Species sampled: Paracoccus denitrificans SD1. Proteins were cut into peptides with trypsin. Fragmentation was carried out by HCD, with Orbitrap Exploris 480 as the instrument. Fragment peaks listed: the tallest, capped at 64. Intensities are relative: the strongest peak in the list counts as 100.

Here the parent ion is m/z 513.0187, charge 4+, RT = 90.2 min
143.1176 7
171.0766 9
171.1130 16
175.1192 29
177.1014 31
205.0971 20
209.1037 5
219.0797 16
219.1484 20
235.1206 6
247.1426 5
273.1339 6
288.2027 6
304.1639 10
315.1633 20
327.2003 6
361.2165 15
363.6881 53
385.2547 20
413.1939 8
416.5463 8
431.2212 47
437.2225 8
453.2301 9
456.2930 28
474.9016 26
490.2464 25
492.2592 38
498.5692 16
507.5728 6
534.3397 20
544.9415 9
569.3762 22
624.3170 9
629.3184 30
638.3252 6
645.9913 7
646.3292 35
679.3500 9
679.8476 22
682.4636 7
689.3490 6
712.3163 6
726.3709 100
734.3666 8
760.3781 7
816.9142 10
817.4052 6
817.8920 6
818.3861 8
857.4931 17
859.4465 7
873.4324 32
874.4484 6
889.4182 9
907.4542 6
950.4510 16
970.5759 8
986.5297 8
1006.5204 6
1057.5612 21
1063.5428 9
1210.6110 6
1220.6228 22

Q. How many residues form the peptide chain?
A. 17 residues in total.

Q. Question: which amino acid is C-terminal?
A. That is arginine (R).

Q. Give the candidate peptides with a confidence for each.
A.
1) IGFVFQHYALFPHMSVR (high)

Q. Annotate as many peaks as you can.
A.
143.1176	a2
171.1130	b2
175.1192	y1
177.1014	internal-GF-CO
205.0971	internal-GF
219.0797	internal-MS
219.1484	internal-FV-CO
235.1206	internal-PH
247.1426	internal-FV
304.1639	internal-GFV
315.1633	y5^2
361.2165	y3
363.6881	y6^2
413.1939	internal-FQH
437.2225	y7^2
453.2301	y11^3
492.2592	y4
544.9415	y13^3
629.3184	y5
645.9913	y16^3
679.3500	y11^2
726.3709	y6
734.3666	y12-H2O^2
816.9142	y13^2
873.4324	y7
986.5297	y8
1057.5612	y9
1063.5428	b9
1220.6228	y10

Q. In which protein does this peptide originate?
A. Sulfate ABC transporter, ATPase subunit (Pden_1797, A1B300), residues 76 to 92.

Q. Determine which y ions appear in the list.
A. y1, y3, y4, y5, y6, y7, y8, y9, y10, y11, y13 and y16.